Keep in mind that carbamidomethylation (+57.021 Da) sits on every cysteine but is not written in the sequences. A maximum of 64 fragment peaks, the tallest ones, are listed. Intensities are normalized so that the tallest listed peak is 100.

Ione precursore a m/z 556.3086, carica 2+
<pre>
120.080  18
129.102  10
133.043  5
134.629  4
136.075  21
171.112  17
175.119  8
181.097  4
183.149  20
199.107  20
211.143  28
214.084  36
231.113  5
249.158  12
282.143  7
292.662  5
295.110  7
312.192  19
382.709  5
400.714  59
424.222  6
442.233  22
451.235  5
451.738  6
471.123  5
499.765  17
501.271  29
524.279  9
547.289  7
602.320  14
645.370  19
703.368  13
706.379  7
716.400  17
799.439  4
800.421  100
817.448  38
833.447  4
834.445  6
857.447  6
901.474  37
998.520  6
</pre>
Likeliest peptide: LPTPTTPATGR
Confidence in the match: 99%
Close rivals: none
Modified residues: none
Chemical formula: C48H82N14O16
Backbone bonds with an ion: 7 of 10
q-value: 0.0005
Protein: Kinesin like protein-15 (klp-15, Q9NL41)
Organism: Caenorhabditis elegans
Precursor neutral mass: 1110.603 Da
Order taken from the database: P7-G10
Fragment matches: int PT-CO at 171.112, y1 at 175.119, int PT-H2O at 181.097, a2 at 183.149, int PT at 199.107, b2 at 211.143, y6-H2O^2 at 292.662, b3 at 312.192, y8^2 at 400.714, y9-H2O^2 at 442.233, y9^2 at 451.235, y9^2 13C at 451.738, y10^2 at 499.765, y5 at 501.271, y6 at 602.320, y7 at 703.368, y8 at 800.421, y9 at 901.474, y10 at 998.520

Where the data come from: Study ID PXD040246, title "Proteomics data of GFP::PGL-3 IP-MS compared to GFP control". Sampled organism(s): Caenorhabditis elegans. Sample conditions: material: embryos; treatment: heat stress (26 °C); extract: GFP-Trap immunoprecipitation. Digested with trypsin. MS instrument: Orbitrap Exploris 480 | fragmentation: HCD.